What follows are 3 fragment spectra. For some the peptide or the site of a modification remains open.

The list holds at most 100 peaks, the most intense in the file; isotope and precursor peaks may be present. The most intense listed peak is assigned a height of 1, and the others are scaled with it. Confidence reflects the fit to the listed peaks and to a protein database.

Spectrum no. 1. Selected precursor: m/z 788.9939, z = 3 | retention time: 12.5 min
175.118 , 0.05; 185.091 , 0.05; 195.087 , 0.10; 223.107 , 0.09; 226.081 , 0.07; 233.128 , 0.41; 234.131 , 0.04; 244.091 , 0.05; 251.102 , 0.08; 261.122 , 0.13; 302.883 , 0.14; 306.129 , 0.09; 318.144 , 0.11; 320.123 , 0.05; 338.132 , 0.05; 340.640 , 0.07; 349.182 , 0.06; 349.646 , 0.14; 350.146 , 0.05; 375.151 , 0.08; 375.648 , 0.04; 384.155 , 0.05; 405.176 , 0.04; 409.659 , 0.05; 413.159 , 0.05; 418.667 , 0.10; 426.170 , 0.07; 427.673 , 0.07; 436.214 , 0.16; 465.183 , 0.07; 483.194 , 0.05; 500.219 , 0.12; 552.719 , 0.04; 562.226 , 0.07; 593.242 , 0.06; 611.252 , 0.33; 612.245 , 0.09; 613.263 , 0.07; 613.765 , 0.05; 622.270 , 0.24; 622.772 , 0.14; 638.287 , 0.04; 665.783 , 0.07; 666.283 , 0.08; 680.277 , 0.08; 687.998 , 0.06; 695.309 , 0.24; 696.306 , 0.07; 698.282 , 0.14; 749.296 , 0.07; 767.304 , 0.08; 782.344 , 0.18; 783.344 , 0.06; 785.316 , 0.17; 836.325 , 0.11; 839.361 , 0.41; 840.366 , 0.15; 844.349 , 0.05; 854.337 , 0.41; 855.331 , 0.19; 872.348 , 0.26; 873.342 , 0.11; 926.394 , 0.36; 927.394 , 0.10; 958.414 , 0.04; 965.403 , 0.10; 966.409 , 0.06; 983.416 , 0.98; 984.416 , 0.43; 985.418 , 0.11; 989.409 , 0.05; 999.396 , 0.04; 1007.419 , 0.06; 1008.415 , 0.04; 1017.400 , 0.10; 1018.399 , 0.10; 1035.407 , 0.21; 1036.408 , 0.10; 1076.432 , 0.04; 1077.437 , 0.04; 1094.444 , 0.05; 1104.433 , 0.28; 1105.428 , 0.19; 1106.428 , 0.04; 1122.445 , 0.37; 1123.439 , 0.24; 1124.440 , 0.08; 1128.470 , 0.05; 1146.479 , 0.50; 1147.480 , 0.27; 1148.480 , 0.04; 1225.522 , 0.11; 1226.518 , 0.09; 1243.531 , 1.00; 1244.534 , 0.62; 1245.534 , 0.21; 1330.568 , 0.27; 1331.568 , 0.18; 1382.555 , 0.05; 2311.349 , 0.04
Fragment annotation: 175.118: y(1) +R | 349.182: y(3) +SS | 436.214: y(4) +S | 638.287: y(5) +W(+15.99) | 695.309: y(6) +G | 782.344: y(7) +S | 839.361: y(8) +G | 926.394: y(9) +S | 983.416: y(10) +G | 1146.479: y(11) +Y | 1243.531: y(12) +P | 622.270: y(12) 2+ | 1330.568: y(13) +S | 665.783: y(13) 2+ | 195.087: b(2) +HG | 426.170: b(5) +SGS | 483.194: b(6) +G | 611.252: b(7) +Q | 306.129: b(7) 2+ | 698.282: b(8) +S | 349.646: b(8) 2+ | 785.316: b(9) +S | 872.348: b(10) +S | 1035.407: b(11) +Y | 1122.445: b(12) +S | 1382.555: b(14) +PY | 965.403: y(10)-H2O | 1128.470: y(11)-H2O | 1225.522: y(12)-H2O | 613.263: y(12)-H2O 2+ | 1077.437: y(22)-NH3 2+ | 465.183: b(6)-H2O | 593.242: b(7)-H2O | 680.277: b(8)-H2O | 340.640: b(8)-H2O 2+ | 767.304: b(9)-H2O | 384.155: b(9)-H2O 2+ | 854.337: b(10)-H2O | 427.673: b(10)-H2O 2+ | 1017.400: b(11)-H2O | 1104.433: b(12)-H2O | 552.719: b(12)-H2O 2+ | 844.349: a(10) | 1007.419: a(11) | 1094.444: a(12) | 185.091: SP internal | 223.107: SY-CO internal | 233.128: PY-CO internal | 251.102: SY internal | 261.122: PY internal | 318.144: PYG internal | 320.123: SSY-H2O internal | 338.132: SSY internal | 405.176: SPYG internal | 234.131: PY-CO internal isotope | 350.146: b(8) 2+ isotope | 613.765: y(12)-H2O 2+ isotope | 622.772: y(12) 2+ isotope | 666.283: y(13) 2+ isotope | 696.306: y(6) isotope | 783.344: y(7) isotope | 840.366: y(8) isotope | 927.394: y(9) isotope | 966.409: y(10)-H2O isotope | 984.416: y(10) isotope | 985.418: y(10) 2nd isotope | 1008.415: a(11) isotope | 1018.399: b(11)-H2O isotope | 1036.408: b(11) isotope | 1105.428: b(12)-H2O isotope | 1106.428: b(12)-H2O 2nd isotope | 1123.439: b(12) isotope | 1124.440: b(12) 2nd isotope | 1147.480: y(11) isotope | 1148.480: y(11) 2nd isotope | 1226.518: y(12)-H2O isotope | 1244.534: y(12) isotope | 1245.534: y(12) 2nd isotope | 1331.568: y(13) isotope
Sequence: HGSGSGQSSSYSPYGSGSGW(+15.99)SSSR
Estimated confidence: 90%

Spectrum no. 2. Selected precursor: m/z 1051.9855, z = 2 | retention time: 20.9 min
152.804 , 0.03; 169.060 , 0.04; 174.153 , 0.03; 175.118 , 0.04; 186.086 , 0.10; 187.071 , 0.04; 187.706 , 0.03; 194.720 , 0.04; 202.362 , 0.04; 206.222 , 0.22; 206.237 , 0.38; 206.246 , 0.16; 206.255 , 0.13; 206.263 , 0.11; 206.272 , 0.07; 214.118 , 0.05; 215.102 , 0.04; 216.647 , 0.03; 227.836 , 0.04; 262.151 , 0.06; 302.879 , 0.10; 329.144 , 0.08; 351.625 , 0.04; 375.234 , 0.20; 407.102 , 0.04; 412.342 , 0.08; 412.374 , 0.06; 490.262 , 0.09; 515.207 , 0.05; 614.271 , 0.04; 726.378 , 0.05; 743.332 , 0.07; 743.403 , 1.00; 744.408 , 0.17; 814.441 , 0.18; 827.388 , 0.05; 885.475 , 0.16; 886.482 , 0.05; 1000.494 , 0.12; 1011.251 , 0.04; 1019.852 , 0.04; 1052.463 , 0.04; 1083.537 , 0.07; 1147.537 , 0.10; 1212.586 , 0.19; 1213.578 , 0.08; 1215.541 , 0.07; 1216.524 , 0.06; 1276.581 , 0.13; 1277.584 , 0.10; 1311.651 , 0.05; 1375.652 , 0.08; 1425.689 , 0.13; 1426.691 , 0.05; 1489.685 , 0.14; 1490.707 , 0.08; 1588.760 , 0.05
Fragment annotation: 175.118: y(1) +R | 262.151: y(2) +S | 375.234: y(3) +L | 490.262: y(4) +D | 743.403: y(7) +PGV | 814.441: y(8) +A | 885.475: y(9) +A | 1000.494: y(10) +D | 1147.537: y(11) +M(+15.99) | 1276.581: y(12) +E | 1375.652: y(13) +V | 1489.685: y(14) +N | 1588.760: y(15) +V | 187.071: b(2) +GQ(+0.98) | 515.207: b(6) | 614.271: b(7) +V | 827.388: b(9) +NV | 726.378: y(7)-NH3 | 1083.537: y(11)-CH4SO | 1212.586: y(12)-CH4SO | 1311.651: y(13)-CH4SO | 1425.689: y(14)-CH4SO | 169.060: b(2)-H2O | 214.118: VN internal | 215.102: DV internal | 329.144: DVN internal | 744.408: y(7) isotope | 886.482: y(9) isotope | 1277.584: y(12) isotope | 1426.691: y(14)-CH4SO isotope
Sequence: GQ(+0.98)VGGDVNVEM(+15.99)DAAPGVDLSR
Estimated confidence: 85%

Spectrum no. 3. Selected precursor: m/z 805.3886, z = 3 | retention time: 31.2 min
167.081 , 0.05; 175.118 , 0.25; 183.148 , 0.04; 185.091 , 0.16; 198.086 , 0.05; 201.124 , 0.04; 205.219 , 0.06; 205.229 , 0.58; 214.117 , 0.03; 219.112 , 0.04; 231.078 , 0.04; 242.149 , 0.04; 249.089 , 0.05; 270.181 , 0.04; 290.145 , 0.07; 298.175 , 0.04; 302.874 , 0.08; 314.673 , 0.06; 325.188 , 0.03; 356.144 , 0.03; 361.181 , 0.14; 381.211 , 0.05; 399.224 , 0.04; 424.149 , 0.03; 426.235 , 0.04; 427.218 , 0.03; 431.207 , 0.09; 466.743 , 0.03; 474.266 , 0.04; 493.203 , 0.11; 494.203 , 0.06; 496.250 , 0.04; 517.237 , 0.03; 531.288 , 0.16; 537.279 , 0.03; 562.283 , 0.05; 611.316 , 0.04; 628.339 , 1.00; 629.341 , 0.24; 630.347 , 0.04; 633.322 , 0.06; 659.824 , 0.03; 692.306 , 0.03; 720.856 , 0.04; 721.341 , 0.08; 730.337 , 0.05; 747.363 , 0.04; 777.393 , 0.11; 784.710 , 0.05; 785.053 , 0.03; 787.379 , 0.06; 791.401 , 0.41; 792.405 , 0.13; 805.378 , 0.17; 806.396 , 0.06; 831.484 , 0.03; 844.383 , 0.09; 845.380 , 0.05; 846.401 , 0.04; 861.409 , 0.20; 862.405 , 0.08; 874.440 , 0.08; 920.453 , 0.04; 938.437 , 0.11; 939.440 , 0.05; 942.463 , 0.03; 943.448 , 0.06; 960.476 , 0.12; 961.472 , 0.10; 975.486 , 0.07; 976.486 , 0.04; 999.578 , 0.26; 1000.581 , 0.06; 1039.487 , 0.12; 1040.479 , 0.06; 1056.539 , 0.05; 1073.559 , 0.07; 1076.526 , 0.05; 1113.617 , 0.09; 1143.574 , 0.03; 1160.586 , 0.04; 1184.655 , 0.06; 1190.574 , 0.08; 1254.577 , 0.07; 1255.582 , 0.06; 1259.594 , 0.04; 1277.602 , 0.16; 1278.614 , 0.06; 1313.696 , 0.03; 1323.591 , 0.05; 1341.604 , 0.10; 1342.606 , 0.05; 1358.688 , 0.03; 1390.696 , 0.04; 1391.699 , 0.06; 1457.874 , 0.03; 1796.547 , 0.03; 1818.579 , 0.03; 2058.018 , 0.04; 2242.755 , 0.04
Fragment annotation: 175.118: y(1) +R | 290.145: y(2) +D | 361.181: y(3) +A | 474.266: y(4) +I | 531.288: y(5) +G | 628.339: y(6) +P | 314.673: y(6) 2+ | 791.401: y(7) +Y | 938.437: y(8) +M(+15.99) | 1039.487: y(9) +T | 1254.577: y(12) +GGT | 1341.604: y(13) +S | 399.224: b(3) +(+42.01)-KDL | 562.283: b(4) +Y | 633.322: b(5) +A | 747.363: b(6) +N | 861.409: b(7) +N | 431.207: b(7) 2+ | 960.476: b(8) +V | 1073.559: b(9) +L | 537.279: b(9) 2+ | 1160.586: b(10) +S | 611.316: y(6)-NH3 | 874.440: y(8)-CH4SO | 975.486: y(9)-CH4SO | 1190.574: y(12)-CH4SO | 1277.602: y(13)-CH4SO | 1323.591: y(13)-H2O | 1390.696: y(14)-CH4SO | 381.211: b(3)-H2O | 730.337: b(6)-NH3 | 844.383: b(7)-NH3 | 942.463: b(8)-H2O | 943.448: b(8)-NH3 | 1056.539: b(9)-NH3 | 1143.574: b(10)-NH3 | 201.124: LS internal | 214.117: NV internal | 231.078: TM(+15.99)-H2O internal | 242.149: GIA internal | 249.089: TM(+15.99) internal | 629.341: y(6) isotope | 630.347: y(6) 2nd isotope | 792.405: y(7) isotope | 845.380: b(7)-NH3 isotope | 939.440: y(8) isotope | 961.472: b(8) isotope | 976.486: y(9)-CH4SO isotope | 1255.582: y(12) isotope | 1278.614: y(13)-CH4SO isotope | 1342.606: y(13) isotope | 1391.699: y(14)-CH4SO isotope
Sequence: (+42.01)-KDLYANNVLSGGTTM(+15.99)YPGIADR
Estimated confidence: 80%

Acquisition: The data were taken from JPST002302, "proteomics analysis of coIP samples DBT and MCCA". The biological source of the sample is Mus musculus. Proteins were subjected to digestion with trypsin. Data were collected with HCD fragmentation on Q Exactive.